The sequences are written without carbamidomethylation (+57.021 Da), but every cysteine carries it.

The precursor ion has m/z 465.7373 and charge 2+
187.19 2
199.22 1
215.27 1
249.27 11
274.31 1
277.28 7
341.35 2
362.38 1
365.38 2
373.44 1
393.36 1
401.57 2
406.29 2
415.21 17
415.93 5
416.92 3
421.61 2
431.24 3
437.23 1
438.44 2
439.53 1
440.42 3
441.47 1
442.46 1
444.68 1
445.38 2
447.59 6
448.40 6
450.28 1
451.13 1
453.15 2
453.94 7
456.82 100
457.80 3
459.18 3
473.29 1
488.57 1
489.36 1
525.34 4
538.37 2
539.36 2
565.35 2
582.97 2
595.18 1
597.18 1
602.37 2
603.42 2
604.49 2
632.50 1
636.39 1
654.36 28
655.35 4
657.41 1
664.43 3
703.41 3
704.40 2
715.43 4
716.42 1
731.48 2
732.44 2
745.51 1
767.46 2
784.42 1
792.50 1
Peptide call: EFDVVGHK (98%)
Modified residues: none | Theoretical neutral mass: 929.4607 Da | Precursor error: -0.7 ppm | Bonds covered: 3 of 7 | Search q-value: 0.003 | Neutral mass: 929.460 Da
Fragment ions:
m/z 456.82: precursor-H2O++
m/z 654.36: y6+
m/z 249.27: a2+
m/z 277.28: b2+
m/z 655.35: y6+ isotope
m/z 440.42: y4+
m/z 341.35: y3+
m/z 441.47: y4+ isotope

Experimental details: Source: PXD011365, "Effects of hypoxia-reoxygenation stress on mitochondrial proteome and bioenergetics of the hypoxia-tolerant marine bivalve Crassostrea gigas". Origin (species): Magallana gigas. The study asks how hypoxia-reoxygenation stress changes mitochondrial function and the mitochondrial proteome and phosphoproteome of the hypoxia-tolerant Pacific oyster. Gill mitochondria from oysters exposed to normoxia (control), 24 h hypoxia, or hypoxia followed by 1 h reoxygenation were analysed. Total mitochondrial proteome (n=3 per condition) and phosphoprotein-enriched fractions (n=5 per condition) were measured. Sample conditions: material: gill mitochondria; extract: phosphoprotein-enriched mitochondrial proteins. Peptides were produced with trypsin as the protease. Fragmentation used: CID. Fragment tolerance: 0.5 m/z.